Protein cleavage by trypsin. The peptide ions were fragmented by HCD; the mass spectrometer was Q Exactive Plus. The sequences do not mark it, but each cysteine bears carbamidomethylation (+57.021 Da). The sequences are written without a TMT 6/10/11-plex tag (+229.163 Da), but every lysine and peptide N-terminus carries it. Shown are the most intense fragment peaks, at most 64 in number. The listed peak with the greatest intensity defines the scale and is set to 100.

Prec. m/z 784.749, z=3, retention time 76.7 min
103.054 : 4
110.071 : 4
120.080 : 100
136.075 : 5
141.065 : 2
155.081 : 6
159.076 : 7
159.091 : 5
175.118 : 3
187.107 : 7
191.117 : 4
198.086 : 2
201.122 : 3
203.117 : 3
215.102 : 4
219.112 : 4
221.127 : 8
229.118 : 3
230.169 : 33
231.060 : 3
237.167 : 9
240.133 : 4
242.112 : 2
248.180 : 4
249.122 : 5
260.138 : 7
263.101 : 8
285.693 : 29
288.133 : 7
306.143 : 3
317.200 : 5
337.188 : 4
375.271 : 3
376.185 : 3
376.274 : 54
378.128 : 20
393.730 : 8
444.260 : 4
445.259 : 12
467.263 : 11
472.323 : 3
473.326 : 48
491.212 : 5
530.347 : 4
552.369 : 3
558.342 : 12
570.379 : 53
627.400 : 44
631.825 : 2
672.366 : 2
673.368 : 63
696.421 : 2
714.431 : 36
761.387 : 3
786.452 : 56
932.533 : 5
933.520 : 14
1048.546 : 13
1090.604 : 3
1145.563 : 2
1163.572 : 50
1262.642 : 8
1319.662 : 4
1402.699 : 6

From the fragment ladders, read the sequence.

The uncharged mass of the precursor at m/z 784.749 (3+) is 2351.225 Da.

y ladder, starting at 19.018 for water plus a proton, read from the C-terminus:
y1 376.274: +357.256 = K(+229.16)
y2 473.326: +97.052 = P
y3 570.379: +97.053 = P
y4 627.400: +57.021 = G
y5 714.431: +87.031 = S
y7 932.533: +218.102 = a gap consistent with A + F
y9 1090.604: +158.071 = a gap consistent with A + S, or G + T
What remains between the final y ion and the whole peptide (MH+)? 1261.63 = a gap, not read here

b ladder from the N-terminus, baseline proton = 1.007:
b1 317.200: +316.193 = S with the terminal +229.16
b2 445.259: +128.059 = Q
b3 558.342: +113.083 = L/I
b4 673.368: +115.026 = D
b5 786.452: +113.084 = L/I
b6 933.520: +147.068 = F
b7 1048.546: +115.026 = D
b8 1163.572: +115.026 = D
b9 1262.642: +99.070 = V
b10 1319.662: +57.020 = G

Joining the ladders at b 1319.662 and y 932.533: 101.04 = T

Result: SQLDLFDDVGT<gap 218.102>SGPPK, incomplete where a mass is shown. Leu and Ile weigh the same, so both are written L.

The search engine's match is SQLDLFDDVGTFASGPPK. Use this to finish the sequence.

- FA: calculated 218.106, observed 218.102
Total: 2351.241 Da calculated, 2351.225 Da from the precursor.

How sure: very high
Peaks accounted for: 376.274 = y1+; 473.326 = y2+; 237.167 = y2++; 570.379 = y3+; 285.693 = y3++; 627.400 = y4+; 714.431 = y5+; 932.533 = y7+; 1090.604 = y9+; 317.200 = b1+; 445.259 = b2+; 558.342 = b3+; 673.368 = b4+; 786.452 = b5+; 933.520 = b6+; 1048.546 = b7+; 1163.572 = b8+; 1262.642 = b9+; 1319.662 = b10+; 552.369 = y3-H2O+; 696.421 = y5-H2O+; 1145.563 = b8-H2O+; 1402.699 = b11-H2O+; 530.347 = a3+; 141.065 = int. GT-H2O; 155.081 = int. GP; 159.076 = int. GT; 187.107 = int. DV-CO; 191.117 = int. FA-CO; 201.122 = int. LD-CO; 215.102 = int. DV; 219.112 = int. FA; 221.127 = int. TF-CO; 229.118 = int. LD; 231.060 = int. DD; 242.112 = int. SGP; 249.122 = int. TF; 263.101 = int. FD; 288.133 = int. GTF-H2O; 306.143 = int. GTF; 376.185 = int. DLF; 378.128 = int. FDD; 491.212 = int. DLFD; 120.080 = immonium F; 230.169 = intact tag